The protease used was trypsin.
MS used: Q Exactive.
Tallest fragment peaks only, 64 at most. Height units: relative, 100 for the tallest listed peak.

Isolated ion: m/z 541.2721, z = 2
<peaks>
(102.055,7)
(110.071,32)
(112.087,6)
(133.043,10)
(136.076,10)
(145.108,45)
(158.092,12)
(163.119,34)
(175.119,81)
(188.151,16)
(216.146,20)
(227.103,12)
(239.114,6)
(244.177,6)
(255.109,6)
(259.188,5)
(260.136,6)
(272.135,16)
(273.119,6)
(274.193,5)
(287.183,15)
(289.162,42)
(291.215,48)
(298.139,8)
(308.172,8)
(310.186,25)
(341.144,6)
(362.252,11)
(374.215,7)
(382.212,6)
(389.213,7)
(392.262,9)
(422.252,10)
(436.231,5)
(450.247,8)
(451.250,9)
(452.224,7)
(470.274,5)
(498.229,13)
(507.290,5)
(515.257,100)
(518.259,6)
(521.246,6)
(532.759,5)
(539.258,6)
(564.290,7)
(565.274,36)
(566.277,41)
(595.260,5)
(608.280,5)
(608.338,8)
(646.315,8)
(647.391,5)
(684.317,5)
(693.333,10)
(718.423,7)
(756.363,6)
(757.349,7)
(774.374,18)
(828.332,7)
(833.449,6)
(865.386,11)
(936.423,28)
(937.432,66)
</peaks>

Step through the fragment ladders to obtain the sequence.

Precursor record: m/z 541.2721 | charge 2+ | neutral mass 1080.530 Da.

The y series goes from the C-terminus, and its starting value is water plus a proton (19.018):
y1 175.119: +156.101 = R
y3 389.213: +214.094 = a gap consistent with D + V
y4 518.259: +129.046 = E
y5 646.315: +128.056 = Q
y6 774.374: +128.059 = Q
MH+ minus the last y ion: 307.16 = Y with the terminal +144.10

Series: b; read from: N-terminus; start: a proton (1.007):
b1 308.172: +307.165 = Y with the terminal +144.10
b2 436.231: +128.059 = Q
b3 564.290: +128.059 = Q
b4 693.333: +129.043 = E
Gap from the last b ion to MH+ - H2O: 370.19 = a gap, not read here

Combined: [iTRAQ4plex]-YQQE(214.094 Da)R. These steps give only the mass of each gap.

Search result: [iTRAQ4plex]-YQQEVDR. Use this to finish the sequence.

214.094 Da is VD, whose residues add up to 214.095.
Its calculated mass is 1080.532 Da, and the precursor gives 1080.530.

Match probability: 99%
Peak identities:
| m/z | ion |
|---|---|
| 102.055 | imm(E) |
| 112.087 | imm(R-NH3) |
| 136.076 | imm(Y) |
| 145.108 | cleaved tag |
| 158.092 | y1-NH3 |
| 175.119 | y1 |
| 272.135 | y2-H2O |
| 273.119 | y2-NH3 |
| 308.172 | b1 |
| 389.213 | y3 |
| 436.231 | b2 |
| 518.259 | y4 |
| 532.759 | p-NH3++ |
| 564.290 | b3 |
| 646.315 | y5 |
| 693.333 | b4 |
| 756.363 | y6-H2O |
| 757.349 | y6-NH3 |
| 774.374 | y6 |